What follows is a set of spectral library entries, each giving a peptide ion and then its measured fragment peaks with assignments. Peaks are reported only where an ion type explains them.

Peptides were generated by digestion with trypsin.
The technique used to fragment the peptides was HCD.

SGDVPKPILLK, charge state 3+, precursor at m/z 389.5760
117.066:184 "a2"
129.103:999 "y1-H2O"
130.087:287 "y1-NH3"
145.061:219 "b2"
147.113:450 "y1"
187.144:152 "y3^2+"
260.089:201 "b3"
260.197:107 "y2"
373.283:94 "y3"
404.787:137 "y7^2+"
583.420:380 "y5"
808.569:157 "y7"
Conf.: 0.99

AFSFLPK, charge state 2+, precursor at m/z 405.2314
120.081:999 "imm F"
129.103:104 "y1-H2O"
130.087:53 "y1-NH3"
147.113:126 "y1"
191.119:349 "a2"
207.114:56 "internal FS-CO"
217.099:16 "internal FS-H2O"
219.114:49 "b2"
226.156:73 "y2-H2O"
235.109:110 "internal FS"
244.167:507 "y2"
348.193:20 "internal SFL"
357.251:50 "y3"
445.248:13 "internal SFLP"
504.325:19 "y4"
591.352:114 "y5"
Conf.: 0.99

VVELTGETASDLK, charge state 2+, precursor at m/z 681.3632
129.103:999 "y1-H2O"
130.087:273 "y1-NH3"
147.113:528 "y1"
171.150:952 "a2"
199.145:739 "b2"
260.199:202 "y2"
328.188:346 "b3"
634.342:237 "y6"
820.414:540 "y8"
921.453:524 "y9"
1034.552:252 "y10"
1163.571:312 "y11"
Conf.: 0.99

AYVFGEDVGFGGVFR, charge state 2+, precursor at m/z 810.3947
120.081:999 "imm F"
136.076:710 "imm Y"
175.120:485 "y1"
207.114:257 "a2"
235.109:420 "b2"
334.180:100 "b3"
739.396:220 "y7"
838.468:158 "y8"
953.485:121 "y9"
1082.539:78 "y10"
1139.553:283 "y11"
1286.627:241 "y12"
Conf.: 0.99